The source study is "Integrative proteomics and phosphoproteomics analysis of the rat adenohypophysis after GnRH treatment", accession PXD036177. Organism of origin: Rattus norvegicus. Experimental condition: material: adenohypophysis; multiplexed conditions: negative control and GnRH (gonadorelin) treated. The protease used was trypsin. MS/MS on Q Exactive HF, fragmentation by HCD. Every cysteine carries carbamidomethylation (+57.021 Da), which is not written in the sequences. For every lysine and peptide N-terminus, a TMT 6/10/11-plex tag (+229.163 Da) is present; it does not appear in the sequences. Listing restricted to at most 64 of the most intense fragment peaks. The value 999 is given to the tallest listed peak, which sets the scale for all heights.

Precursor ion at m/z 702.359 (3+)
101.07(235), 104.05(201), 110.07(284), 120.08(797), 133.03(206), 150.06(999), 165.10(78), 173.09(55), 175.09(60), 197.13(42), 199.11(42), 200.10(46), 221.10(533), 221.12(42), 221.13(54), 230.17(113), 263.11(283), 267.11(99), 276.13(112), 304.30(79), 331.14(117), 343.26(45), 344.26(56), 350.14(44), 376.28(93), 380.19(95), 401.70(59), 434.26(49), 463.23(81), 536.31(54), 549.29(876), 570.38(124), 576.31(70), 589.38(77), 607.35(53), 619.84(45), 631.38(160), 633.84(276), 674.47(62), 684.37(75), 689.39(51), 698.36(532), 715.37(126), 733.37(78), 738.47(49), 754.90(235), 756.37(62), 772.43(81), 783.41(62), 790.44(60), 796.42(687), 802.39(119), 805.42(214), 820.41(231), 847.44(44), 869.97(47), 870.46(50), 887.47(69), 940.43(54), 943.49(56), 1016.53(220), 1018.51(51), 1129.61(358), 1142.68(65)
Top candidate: GFDPSSPVLHELTFQAM
How sure: very strong
Alternatives: -
Explained intensity: 74%
Bond coverage: 12 of 16
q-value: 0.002
Taxon: Rattus norvegicus
Measured neutral mass: 2104.055 Da
Termini: one end was not made by the enzyme
Peaks accounted for: 101.07 is immonium Q, 104.05 is immonium M, 110.07 is immonium H, 120.08 is immonium F, 150.06 is y1, 197.13 is int(PV), 200.10 is int(QA), 221.10 is y2, 230.17 is intact tag, 267.11 is int(HE), 276.13 is int(FQ), 331.14 is y3-H2O, 380.19 is int(LHE), 434.26 is b2, 549.29 is b3, 576.31 is int(PVLHE), 633.84 is b10++, 698.36 is b11++, 715.37 is b5-H2O, 733.37 is b5, 754.90 is b12++, 796.42 is b13-H2O++, 802.39 is b6-H2O, 805.42 is b13++, 820.41 is b6, 1016.53 is b8, 1129.61 is b9